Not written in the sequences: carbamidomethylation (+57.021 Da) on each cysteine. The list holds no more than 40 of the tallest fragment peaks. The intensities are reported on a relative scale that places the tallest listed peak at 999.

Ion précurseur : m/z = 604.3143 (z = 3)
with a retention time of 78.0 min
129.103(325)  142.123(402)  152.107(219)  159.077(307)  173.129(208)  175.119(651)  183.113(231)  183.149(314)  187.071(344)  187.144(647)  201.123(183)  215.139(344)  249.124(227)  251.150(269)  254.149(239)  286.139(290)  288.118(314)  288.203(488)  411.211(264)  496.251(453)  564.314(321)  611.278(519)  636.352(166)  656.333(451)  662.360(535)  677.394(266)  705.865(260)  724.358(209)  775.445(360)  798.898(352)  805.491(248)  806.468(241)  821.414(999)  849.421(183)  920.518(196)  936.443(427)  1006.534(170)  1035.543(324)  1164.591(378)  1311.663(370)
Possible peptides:
1) LTGEVFEDDKLFELR (confident)
Elemental formula: C82H127N19O27 | Share of listed intensity explained: 51% | Protein: Uncharacterized protein (MXAN_3513, Q1D6L6) | Protein positions: 45-59 | Protein's organism: Myxococcus xanthus
Matched peaks: int(TG) 159.077, y1 175.119, int(GE) 187.071, a2 187.144, b2 215.139, b3-H2O 254.149, int(GEV) 286.139, int(TGE) 288.118, y2 288.203, y4 564.314, y10++ 656.333, y5 677.394, y11++ 705.865, y13++ 798.898, y6 805.491, y14++ 849.421, y7 920.518, y8 1035.543, y9 1164.591, y10 1311.663

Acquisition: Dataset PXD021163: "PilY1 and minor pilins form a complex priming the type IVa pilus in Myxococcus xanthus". The sample analysed here came from Myxococcus xanthus DK 1622. Sample details: strain: DK1622 derivative. Protein cleavage by trypsin. Tandem mass spectra were obtained on Q Exactive.